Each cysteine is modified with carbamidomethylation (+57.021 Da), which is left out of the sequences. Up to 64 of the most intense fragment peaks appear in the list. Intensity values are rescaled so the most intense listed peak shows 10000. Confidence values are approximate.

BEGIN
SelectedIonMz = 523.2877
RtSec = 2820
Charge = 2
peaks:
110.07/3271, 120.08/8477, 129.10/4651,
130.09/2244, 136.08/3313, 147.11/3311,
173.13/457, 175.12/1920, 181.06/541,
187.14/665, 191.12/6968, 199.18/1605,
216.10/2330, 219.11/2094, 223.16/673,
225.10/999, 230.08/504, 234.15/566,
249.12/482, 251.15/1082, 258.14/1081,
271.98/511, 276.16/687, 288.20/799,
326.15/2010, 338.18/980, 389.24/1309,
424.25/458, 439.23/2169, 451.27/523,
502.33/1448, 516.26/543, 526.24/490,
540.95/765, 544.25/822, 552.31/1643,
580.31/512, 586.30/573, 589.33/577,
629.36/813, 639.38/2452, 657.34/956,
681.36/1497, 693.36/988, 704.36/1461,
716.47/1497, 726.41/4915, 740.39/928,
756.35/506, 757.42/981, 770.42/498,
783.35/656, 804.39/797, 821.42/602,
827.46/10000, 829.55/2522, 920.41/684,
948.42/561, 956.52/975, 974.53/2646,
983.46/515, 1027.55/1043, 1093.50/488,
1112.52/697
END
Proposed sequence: AFTSHILEK
Estimated probability: 99%
Calculated mass: 1044.5604 Da; Mass error: +0.4 ppm; Share of listed intensity explained: 65%; Cleavages seen: 8 of 8; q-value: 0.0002; Termini: one end was not made by the enzyme
Fragment matches:
| m/z | ion |
|---|---|
| 110.07 | imm. H |
| 120.08 | imm. F |
| 129.10 | y1-H2O |
| 130.09 | y1-NH3 |
| 147.11 | y1 |
| 191.12 | a2 |
| 219.11 | b2 |
| 223.16 | int. HI-CO |
| 225.10 | int. SH |
| 249.12 | int. FT |
| 251.15 | int. HI |
| 258.14 | y2-H2O |
| 276.16 | y2 |
| 326.15 | int. TSH |
| 338.18 | int. SHI |
| 389.24 | y3 |
| 439.23 | int. TSHI |
| 451.27 | int. SHIL |
| 502.33 | y4 |
| 516.26 | a5 |
| 526.24 | b5-H2O |
| 544.25 | b5 |
| 639.38 | y5 |
| 726.41 | y6 |
| 770.42 | b7 |
| 827.46 | y7 |
| 956.52 | y8-H2O |
| 974.53 | y8 |

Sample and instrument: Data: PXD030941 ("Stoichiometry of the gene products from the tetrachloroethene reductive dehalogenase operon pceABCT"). The protease here was trypsin. Spectra were acquired on Orbitrap Exploris 480.